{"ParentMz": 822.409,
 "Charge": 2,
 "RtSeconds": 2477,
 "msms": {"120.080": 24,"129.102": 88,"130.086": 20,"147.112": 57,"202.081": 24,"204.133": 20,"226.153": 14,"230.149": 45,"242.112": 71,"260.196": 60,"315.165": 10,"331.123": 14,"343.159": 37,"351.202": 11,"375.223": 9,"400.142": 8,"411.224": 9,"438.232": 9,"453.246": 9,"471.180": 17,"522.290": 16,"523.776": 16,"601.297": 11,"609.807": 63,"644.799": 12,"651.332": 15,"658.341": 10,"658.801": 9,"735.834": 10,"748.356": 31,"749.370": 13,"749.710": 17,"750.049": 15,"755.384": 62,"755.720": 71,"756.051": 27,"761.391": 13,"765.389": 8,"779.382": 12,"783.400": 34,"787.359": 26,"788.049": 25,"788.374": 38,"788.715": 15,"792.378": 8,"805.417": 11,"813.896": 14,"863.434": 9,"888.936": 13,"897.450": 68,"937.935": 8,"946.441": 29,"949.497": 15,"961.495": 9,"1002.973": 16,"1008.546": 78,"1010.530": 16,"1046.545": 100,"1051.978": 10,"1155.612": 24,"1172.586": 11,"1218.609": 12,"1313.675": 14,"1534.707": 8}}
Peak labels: y1 +K 147.112; y2 +G 204.133; y3 +F 351.202; y4 +S 438.232; y7 +PTF 783.400; y9 +PK 1008.546; y10 +F 1155.612; y12 +SA 1313.675; b2 +NS 202.081; b3 +E 331.123; y1-H2O 129.102; y1-NH3 130.086; b4-H2O 400.142; b5-H2O 471.180; p-NH3^2 813.896; imm F 120.080
Proposed peptides:
* NSESAFPKPTFSFGK - 99%
Formula: C76H110N18O23
Backbone bonds with an ion: 9 of 14
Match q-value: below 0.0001
Protein match: Nuclear Pore complex Protein (npp-9, Q86G90)
Position in protein: 631-645
Neutral mass: 1642.803 Da

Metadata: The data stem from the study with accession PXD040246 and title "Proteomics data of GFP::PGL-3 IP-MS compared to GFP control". The sample under study is from Caenorhabditis elegans. Immunoprecipitation-mass spectrometry was used to identify protein components of PGL granules in heat-stressed Caenorhabditis elegans embryos. GFP::PGL-3 was pulled down with GFP-Trap beads from extracts of embryos grown at 26 °C and compared with a GFP-only control pull-down. Sample details: material: embryos; treatment: heat stress (26 °C); extract: GFP-Trap immunoprecipitation. Proteolysis: trypsin. Instrument and fragmentation method: Orbitrap Exploris 480, HCD.